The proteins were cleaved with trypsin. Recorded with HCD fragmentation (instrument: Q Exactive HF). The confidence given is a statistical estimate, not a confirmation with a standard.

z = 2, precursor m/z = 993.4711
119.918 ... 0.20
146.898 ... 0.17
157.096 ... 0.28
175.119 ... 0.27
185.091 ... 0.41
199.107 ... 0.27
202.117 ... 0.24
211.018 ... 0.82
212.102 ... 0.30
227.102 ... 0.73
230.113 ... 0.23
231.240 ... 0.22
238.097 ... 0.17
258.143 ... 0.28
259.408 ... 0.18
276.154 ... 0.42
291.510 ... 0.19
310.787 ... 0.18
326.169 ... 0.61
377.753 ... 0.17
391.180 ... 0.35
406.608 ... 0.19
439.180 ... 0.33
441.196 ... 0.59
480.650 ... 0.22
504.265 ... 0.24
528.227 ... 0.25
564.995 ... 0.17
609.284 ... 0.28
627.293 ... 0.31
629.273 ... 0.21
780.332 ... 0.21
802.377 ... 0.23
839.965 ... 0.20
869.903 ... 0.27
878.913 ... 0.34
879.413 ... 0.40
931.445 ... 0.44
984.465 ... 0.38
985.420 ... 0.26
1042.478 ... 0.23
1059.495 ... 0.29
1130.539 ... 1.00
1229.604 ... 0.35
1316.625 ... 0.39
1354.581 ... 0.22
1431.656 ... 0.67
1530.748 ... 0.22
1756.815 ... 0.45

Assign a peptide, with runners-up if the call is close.
1. QTPEVDSVAQNQNALDEK, firm

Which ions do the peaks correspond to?
1130.539	y10+
227.102	int(PE)
1431.656	y13+
326.169	int(PEV)
441.196	int(PEVD)
1756.815	y16+
931.445	y8+
276.154	y2+
879.413	y16++ M+1
1316.625	y12+
984.465	parent-H2O++
391.180	y3+
1229.604	y11+
878.913	y16++
439.180	b4-NH3+
627.293	int(PEVDSV)
212.102	b2-H2O+
1059.495	y9+
258.143	y2-H2O+
869.903	y16-H2O++
199.107	int(TP)
528.227	int(PEVDS)
504.265	y4+
202.117	a2+
230.113	b2+
1042.478	y9-NH3+
1530.748	y14+

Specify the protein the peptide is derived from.
Spectrin alpha chain, non-erythrocytic 1-like (LOC116308157, A0A6P8J9G7, Actinia tenebrosa), residues 1038 to 1055 (not unique: other genes encoding it, 2).

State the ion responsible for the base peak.
That peak, m/z 1130.539, is y10+: the last 10 residues (AQNQNALDEK), charge 1+.